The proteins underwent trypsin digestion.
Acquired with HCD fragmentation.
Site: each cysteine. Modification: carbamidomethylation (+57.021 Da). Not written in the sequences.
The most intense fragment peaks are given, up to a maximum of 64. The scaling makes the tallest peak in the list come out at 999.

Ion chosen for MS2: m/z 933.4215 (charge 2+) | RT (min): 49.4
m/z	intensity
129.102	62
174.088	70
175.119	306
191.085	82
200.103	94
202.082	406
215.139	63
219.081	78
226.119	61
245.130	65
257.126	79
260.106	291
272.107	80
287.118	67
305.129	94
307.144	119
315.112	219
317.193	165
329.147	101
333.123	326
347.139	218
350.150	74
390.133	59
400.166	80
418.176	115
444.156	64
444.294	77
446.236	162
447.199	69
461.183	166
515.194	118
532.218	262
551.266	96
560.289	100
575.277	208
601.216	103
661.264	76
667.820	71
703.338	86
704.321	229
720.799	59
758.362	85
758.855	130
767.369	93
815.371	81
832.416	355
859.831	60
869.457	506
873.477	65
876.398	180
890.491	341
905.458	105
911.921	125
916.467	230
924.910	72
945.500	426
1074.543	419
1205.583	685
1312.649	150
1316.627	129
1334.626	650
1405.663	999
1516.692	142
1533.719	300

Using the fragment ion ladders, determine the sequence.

The 2+ precursor at m/z 933.4215 corresponds to a neutral mass of 1864.828 Da.

y ladder, read from the C-terminal end, beginning with water plus a proton (19.018):
y1 175.119: +156.101 = R
y3 317.193: +142.074 = perhaps A + A
y4 446.236: +129.043 = E
y5 575.277: +129.041 = E
y6 704.321: +129.044 = E
y7 832.416: +128.095 = K
y8 945.500: +113.084 = L/I
y9 1074.543: +129.043 = E
y10 1205.583: +131.040 = M
y11 1334.626: +129.043 = E
y12 1405.663: +71.037 = A
y13 1533.719: +128.056 = Q
Last y ion to whole peptide (MH+): 332.12 = a gap (residues unknown)

b series, reading in from the N-terminus, initial value a proton (1.007):
b2 202.082: +201.075 = maybe N + S; order not shown
b3 333.123: +131.041 = M
b4 461.183: +128.060 = Q
b5 532.218: +71.035 = A
b6 661.264: +129.046 = E

Result: (201.075 Da)MQAEMELKEEE(142.074 Da)R, incomplete where a mass is shown. L = Leu or Ile.

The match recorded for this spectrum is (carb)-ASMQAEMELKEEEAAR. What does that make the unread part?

(carb)-AS accounts for the 201.075 gap (calc. 201.075).
AA accounts for the 142.074 gap (calc. 142.074).
The whole peptide comes to 1864.830 Da, against 1864.828 measured.

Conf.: 99%
Fragment assignments: y1 +R = 175.119, y3 +AA = 317.193, y4 +E = 446.236, y5 +E = 575.277, y6 +E = 704.321, y7 +K = 832.416, y8 +L = 945.500, y9 +E = 1074.543, y10 +M = 1205.583, y11 +E = 1334.626, y11^2 = 667.820, y12 +A = 1405.663, y12^2 = 703.338, y13 +Q = 1533.719, y13^2 = 767.369, y15^2 +SM = 876.398, b2 +(carb)-AS = 202.082, b3 +M = 333.123, b4 +Q = 461.183, b5 +A = 532.218, b6 +E = 661.264, y11-H2O = 1316.627, y13-NH3 = 1516.692, y13-H2O^2 = 758.362, y13-NH3^2 = 758.855, b3-H2O = 315.112, b4-NH3 = 444.156, b5-NH3 = 515.194, a2 = 174.088, a3 = 305.129, prec-NH3^2 = 924.910, int(SM-CO) = 191.085, int(QA) = 200.103, int(SM) = 219.081, int(MQ) = 260.106, int(QAE) = 329.147, int(SMQ) = 347.139, int(EME) = 390.133, int(SMQA) = 418.176